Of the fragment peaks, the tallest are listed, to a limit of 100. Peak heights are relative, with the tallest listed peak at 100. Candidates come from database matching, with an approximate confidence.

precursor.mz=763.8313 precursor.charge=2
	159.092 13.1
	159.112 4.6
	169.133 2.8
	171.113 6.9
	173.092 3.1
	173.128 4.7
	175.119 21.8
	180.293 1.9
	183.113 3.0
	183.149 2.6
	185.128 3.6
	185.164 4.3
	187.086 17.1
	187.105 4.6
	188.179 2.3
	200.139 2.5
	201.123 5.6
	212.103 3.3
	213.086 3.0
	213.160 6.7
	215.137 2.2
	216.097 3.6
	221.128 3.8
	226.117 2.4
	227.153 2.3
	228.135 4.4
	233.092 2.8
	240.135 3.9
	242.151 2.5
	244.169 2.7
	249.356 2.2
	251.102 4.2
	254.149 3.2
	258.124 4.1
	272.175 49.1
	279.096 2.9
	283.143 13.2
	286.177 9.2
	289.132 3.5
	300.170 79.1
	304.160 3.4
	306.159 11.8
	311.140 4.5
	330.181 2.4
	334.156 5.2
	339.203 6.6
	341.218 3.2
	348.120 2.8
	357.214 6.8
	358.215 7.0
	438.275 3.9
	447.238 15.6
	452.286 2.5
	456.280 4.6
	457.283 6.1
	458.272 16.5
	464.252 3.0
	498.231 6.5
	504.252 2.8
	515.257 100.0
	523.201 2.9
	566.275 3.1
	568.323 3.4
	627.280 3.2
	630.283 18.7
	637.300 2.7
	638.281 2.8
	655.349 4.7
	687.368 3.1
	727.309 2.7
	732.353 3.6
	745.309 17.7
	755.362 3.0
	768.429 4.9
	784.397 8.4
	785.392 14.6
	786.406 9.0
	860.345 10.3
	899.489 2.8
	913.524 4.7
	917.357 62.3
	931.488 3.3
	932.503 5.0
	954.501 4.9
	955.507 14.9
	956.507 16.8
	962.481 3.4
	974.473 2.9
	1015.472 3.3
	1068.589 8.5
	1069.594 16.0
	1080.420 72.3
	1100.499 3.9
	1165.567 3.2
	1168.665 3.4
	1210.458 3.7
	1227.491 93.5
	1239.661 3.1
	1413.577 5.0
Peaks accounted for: {"159.09": "imm(W)", "175.12": "y1", "212.10": "internal PN", "213.09": "internal DP", "272.18": "a2", "283.14": "internal FY-CO", "300.17": "b2", "304.16": "y2", "306.16": "internal WF-CO", "311.14": "internal FY", "334.16": "internal WF", "447.24": "b3", "498.23": "y4-NH3", "515.26": "y4", "630.28": "y5", "745.31": "y6", "917.36": "y8", "1080.42": "y9", "1210.46": "y10-NH3", "1227.49": "y10", "1413.58": "y11"}
Sequences that fit: {"IWFYGDDDPNER": "99%"}
Monoisotopic mass: 1525.6474 Da; Precursor error: +0.4 ppm; Explained intensity: 61%; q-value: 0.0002; Order taken from the database: G5-D6, P9-N10

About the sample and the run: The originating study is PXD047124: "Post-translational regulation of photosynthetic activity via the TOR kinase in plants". This sample is of Nicotiana benthamiana origin. Conditions of this sample: material: leaf; treatment: biotin labelling; time: 2 h; extract: streptavidin enrichment of biotinylated proteins. Enzyme: trypsin. Instrument: Q Exactive, HCD.